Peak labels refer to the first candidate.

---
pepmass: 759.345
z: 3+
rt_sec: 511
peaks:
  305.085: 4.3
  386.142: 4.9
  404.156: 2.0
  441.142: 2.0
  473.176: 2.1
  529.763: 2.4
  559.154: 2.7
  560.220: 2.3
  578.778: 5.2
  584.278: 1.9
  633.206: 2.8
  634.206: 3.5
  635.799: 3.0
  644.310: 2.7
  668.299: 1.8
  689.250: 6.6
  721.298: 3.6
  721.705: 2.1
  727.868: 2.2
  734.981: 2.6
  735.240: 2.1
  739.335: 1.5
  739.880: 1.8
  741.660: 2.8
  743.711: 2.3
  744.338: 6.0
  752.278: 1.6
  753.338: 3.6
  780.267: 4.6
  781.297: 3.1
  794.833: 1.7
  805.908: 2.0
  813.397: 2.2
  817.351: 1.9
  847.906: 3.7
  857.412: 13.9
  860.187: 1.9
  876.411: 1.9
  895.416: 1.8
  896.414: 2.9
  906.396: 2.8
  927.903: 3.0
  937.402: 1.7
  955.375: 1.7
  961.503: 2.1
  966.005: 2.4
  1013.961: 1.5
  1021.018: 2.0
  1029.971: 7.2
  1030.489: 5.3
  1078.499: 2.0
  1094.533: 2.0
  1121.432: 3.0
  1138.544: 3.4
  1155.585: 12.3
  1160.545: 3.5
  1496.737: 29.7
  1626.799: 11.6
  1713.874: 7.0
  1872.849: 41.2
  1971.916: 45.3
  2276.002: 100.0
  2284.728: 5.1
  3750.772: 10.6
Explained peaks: precursor at 2276.002, y17 at 1971.916, y16 at 1872.849, y13 at 1496.737, y10 at 1155.585, y18²⁺ at 1029.971, b3-H2O at 386.142, b6 at 780.267, b2 at 305.085, y15-H2O²⁺ at 847.906, precursor-H2O³⁺ at 753.338, y10-NH3 at 1138.544, b9 at 1121.432, b5-H2O at 633.206, y9²⁺ at 529.763, y14²⁺ at 813.397, b3 at 404.156, y13-H2O²⁺ at 739.880
Assignment: [Carbamidomethyl]-C[Carbamidomethyl]SVC[Carbamidomethyl]SEPIMPEPGRDETVR (40%)

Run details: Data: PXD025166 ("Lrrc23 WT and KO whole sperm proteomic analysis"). The analysed material came from Mus musculus. The study asks how loss of LRRC23, a protein needed to stabilise the sperm axoneme, changes the sperm proteome. Whole sperm from Lrrc23 wild-type and knockout mice were compared by label-free proteomics, one run per genotype. Conditions of this sample: material: sperm; genotype: Lrrc23 knockout; extract: urea lysate, trypsin digest. Peptides were produced with trypsin as the protease. The data come from timsTOF Pro.